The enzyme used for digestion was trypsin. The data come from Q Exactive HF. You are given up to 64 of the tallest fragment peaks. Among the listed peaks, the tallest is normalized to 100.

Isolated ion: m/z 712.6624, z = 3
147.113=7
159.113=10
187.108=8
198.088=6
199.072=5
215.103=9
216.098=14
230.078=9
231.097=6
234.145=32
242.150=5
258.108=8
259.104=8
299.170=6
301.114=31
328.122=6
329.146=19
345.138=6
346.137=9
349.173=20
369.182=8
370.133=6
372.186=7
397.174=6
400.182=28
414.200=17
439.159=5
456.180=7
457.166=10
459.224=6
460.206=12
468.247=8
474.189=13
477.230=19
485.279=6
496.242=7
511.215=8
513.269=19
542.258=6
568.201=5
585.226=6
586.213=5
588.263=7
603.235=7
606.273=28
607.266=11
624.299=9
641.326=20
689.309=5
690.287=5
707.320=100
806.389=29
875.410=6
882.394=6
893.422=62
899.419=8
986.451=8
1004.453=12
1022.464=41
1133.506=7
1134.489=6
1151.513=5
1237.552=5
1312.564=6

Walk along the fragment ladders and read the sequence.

The precursor appears at m/z 712.6624 with charge 3+; its neutral mass is 2134.965 Da.

y ladder (C-terminus first), start = water + proton (19.018):
y1 147.113: +128.095 = K
y2 234.145: +87.032 = S
y3 349.173: +115.028 = D
y4 477.230: +128.057 = Q
y5 606.273: +129.043 = E
y6 707.320: +101.047 = T
y7 806.389: +99.069 = V
y8 893.422: +87.033 = S
y9 1022.464: +129.042 = E
y11 1237.552: +215.088 = a gap consistent with N + T, or Q + S
Intact peptide (MH+) less the final y ion: 898.42 = an open gap

b ions read from the N-terminal end; the starting point is a proton (1.007):
b2 215.103: +214.096 = a gap consistent with D + V
b3 329.146: +114.043 = N
b4 400.182: +71.036 = A
b5 513.269: +113.087 = L/I
b6 641.326: +128.057 = Q
b? 899.419: +258.093 = a mass that would fit E + E
b? 986.451: +87.032 = S

Between the cleavages of b 986.451 and y 1022.464, by the precursor mass: 128.06 = Q

Result: [214.096]NALQ[258.093]SQESVTEQDSK, incomplete where a mass is shown. Mass does not tell L from I, so L stands for either.

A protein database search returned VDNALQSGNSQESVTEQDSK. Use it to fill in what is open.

VD weighs 214.095, for the gap of 214.096.
SGN weighs 258.096, for the gap of 258.093.
Total: 2134.961 Da calculated, 2134.965 Da from the precursor.

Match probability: 99%
Peak annotations: 147.113 (y1 +K), 234.145 (y2 +S), 349.173 (y3 +D), 477.230 (y4 +Q), 606.273 (y5 +E), 707.320 (y6 +T), 806.389 (y7 +V), 893.422 (y8 +S), 1022.464 (y9 +E), 1237.552 (y11 +SQ), 215.103 (b2 +VD), 329.146 (b3 +N), 400.182 (b4 +A), 513.269 (b5 +L), 641.326 (b6 +Q), 899.419 (b9 +SGN), 986.451 (b10 +S), 459.224 (y4-H2O), 460.206 (y4-NH3), 588.263 (y5-H2O), 689.309 (y6-H2O), 875.410 (y8-H2O), 1004.453 (y9-H2O), 1133.506 (y10-NH3), 496.242 (b5-NH3), 624.299 (b6-NH3), 882.394 (b9-NH3), 187.108 (a2), 372.186 (a4), 198.088 (int. QS-H2O), 216.098 (int. QS), 230.078 (int. DN), 231.097 (int. TE), 242.150 (int. LQ), 258.108 (int. QE), 259.104 (int. SGN), 299.170 (int. NAL), 301.114 (int. DNA), 345.138 (int. SQE), 346.137 (int. SGNS), 414.200 (int. DNAL)